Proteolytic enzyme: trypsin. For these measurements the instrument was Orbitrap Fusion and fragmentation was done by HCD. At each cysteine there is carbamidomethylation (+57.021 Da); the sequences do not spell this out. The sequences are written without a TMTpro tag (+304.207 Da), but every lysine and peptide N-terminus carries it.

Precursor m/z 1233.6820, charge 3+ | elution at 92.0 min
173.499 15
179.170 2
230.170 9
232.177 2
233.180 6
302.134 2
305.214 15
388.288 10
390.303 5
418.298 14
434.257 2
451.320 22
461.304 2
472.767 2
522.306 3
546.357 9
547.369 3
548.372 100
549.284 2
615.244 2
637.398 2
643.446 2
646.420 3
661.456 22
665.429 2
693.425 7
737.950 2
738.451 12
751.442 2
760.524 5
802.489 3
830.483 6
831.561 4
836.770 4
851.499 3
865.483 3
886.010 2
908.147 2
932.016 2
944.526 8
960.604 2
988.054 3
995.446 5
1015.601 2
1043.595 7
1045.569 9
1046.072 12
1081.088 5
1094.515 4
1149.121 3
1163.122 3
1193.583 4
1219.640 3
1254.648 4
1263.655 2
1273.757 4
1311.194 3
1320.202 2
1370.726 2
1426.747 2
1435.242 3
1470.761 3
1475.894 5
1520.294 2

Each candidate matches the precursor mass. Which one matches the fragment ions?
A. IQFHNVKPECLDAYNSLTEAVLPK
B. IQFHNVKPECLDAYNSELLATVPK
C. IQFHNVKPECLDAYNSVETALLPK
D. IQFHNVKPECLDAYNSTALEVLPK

A (IQFHNVKPECLDAYNSLTEAVLPK). The b and y ions that match come to 21 for A, 17 for B, 18 for C and 19 for D.

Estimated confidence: near certain
Matched peaks:
548.37 y2
661.46 y3
451.32 y1
305.21 tag ion
418.30 b1
1046.07 b12²⁺ M+1
738.45 b7²⁺
1045.57 b12²⁺
546.36 b2
944.53 b5
693.43 b3
1043.60 b6
830.48 b4
390.30 a1
1475.89 b7
760.52 y4
1081.09 b13²⁺
831.56 y5
1254.65 b16-NH3²⁺
802.49 a4
1219.64 b15²⁺
646.42 int. NVK
522.31 b6²⁺
988.05 b11²⁺
1311.19 b17-NH3²⁺
851.50 b9²⁺
960.60 y6
1015.60 a6
665.43 a3
615.24 int. PECLD
643.45 y3-H2O
302.13 int. TEA
472.77 b5²⁺
1320.20 y18-NH3²⁺